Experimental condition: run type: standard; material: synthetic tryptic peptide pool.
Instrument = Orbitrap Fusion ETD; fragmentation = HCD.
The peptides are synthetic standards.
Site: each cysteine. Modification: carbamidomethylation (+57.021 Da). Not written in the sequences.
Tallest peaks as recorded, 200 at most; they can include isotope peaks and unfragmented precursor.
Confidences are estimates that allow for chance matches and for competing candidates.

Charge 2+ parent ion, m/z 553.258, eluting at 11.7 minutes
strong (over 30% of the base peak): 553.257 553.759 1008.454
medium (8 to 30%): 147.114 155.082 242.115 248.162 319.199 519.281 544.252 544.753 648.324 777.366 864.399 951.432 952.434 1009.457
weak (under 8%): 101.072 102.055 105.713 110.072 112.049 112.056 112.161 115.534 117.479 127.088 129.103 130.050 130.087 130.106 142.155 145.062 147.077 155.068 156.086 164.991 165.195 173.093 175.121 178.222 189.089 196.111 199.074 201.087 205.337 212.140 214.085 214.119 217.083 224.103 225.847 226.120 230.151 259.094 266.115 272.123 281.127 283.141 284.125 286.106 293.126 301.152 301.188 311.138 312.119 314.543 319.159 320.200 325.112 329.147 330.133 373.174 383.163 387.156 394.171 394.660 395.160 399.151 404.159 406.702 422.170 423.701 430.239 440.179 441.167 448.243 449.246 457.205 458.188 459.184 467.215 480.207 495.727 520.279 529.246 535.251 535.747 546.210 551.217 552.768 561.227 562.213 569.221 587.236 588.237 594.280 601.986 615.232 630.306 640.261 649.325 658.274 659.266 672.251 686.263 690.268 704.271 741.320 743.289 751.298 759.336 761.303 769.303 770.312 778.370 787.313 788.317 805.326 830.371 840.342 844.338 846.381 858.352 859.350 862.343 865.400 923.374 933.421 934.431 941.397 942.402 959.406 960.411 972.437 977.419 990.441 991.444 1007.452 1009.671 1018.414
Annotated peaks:
mz,ion
553.257,precursor++
1008.454,y10
553.759,precursor++ M+1
951.432,y9
155.082,b2
544.252,precursor-H2O++
1009.457,y10 M+1
864.399,y8
648.324,y6
319.199,y3
242.115,b3
248.162,y2
147.114,y1
519.281,y5
777.366,y7
544.753,precursor-H2O++ M+1
952.434,y9 M+1
127.088,a2
787.313,b8
129.103,y1-H2O
990.441,y10-H2O
458.188,b5
130.087,y1-NH3
448.243,y4
858.352,b9
587.236,b6
311.138,b4-H2O
658.274,b7
865.400,y8 M+1
440.179,b5-H2O
959.406,b10
933.421,y9-H2O
230.151,y2-H2O
329.147,b4
769.303,b8-H2O
649.325,y6 M+1
991.444,y10-H2O M+1
859.350,b9 M+1
788.317,b8 M+1
495.727,y10-H2O++
778.370,y7 M+1
520.279,y5 M+1
467.215,y9-H2O++
941.397,b10-H2O
102.055,immonium E
173.093,int. AT
569.221,b6-H2O
312.119,int. EEA-H2O
840.342,b9-H2O
640.261,b7-H2O
301.188,y3-H2O
459.184,b5 M+1
217.083,int. SE
430.239,y4-H2O
224.103,b3-H2O
201.087,int. EA
942.402,b10-H2O M+1
214.119,a3
846.381,y8-H2O
934.431,y9-H2O M+1
330.133,int. EEA
320.200,y3 M+1
301.152,a4
588.237,b6 M+1
770.312,b8-H2O M+1
659.266,b7 M+1
156.086,b2 M+1
449.246,y4 M+1
373.174,int. AEAT
960.411,b10 M+1
423.701,y8-H2O++
259.094,int. EE
189.089,int. SE-CO
272.123,int. AEA
130.106,y1-H2O M+1
145.062,int. GS
199.074,int. SE-H2O
Best candidate: PGSSEEAEATK (secure)
Molecular formula: C44H72N12O21
Share of listed intensity explained: 90%
Bond coverage: 10 of 10
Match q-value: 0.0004
Order taken from the database: none